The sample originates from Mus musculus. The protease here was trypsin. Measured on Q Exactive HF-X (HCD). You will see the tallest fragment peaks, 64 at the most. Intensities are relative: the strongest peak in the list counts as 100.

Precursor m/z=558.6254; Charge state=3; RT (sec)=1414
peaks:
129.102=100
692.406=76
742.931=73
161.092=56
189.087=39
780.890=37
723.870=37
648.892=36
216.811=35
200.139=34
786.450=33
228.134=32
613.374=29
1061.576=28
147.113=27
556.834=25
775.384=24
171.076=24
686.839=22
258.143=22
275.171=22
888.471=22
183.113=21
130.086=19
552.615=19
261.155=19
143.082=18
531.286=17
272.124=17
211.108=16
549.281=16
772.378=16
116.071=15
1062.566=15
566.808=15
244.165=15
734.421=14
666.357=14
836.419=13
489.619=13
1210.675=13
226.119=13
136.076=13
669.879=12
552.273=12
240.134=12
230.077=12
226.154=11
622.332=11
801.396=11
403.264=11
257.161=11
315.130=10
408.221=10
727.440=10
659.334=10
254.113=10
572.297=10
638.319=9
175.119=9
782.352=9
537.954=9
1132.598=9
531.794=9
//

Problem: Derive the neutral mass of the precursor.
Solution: 1672.854 Da, the result of (m/z minus 1.00728) times 3.

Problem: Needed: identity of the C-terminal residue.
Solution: Residue: lysine (K).

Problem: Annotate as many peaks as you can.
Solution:
y1-H2O+: 129.102
y1-NH3+: 130.086
y1+: 147.113
a2+: 200.139
b2-NH3+: 211.108
b2+: 228.134
y2+: 261.155
int DAQ: 315.130
y3+: 408.221
y9++: 531.286
p-H2O+++: 552.615
y10++: 566.808
y11-NH3++: 622.332
y12++: 666.357
y13++: 723.870
y14-NH3++: 772.378
y14++: 780.890
y7+: 836.419
y9+: 1061.576
y10+: 1132.598

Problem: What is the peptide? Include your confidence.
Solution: LNDAQAPKADNKFNK, 99%

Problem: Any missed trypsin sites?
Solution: The count is 2, after K8 and K12.

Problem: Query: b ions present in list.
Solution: b2.

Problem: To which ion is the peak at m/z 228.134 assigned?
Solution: The ion b2+ gives the peak at m/z 228.134; it corresponds to the first 2 residues (LN), charge 1+.

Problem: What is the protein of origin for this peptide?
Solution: Immunoglobulin G-binding protein A (spa, P38507, Staphylococcus aureus), residues 262 to 276.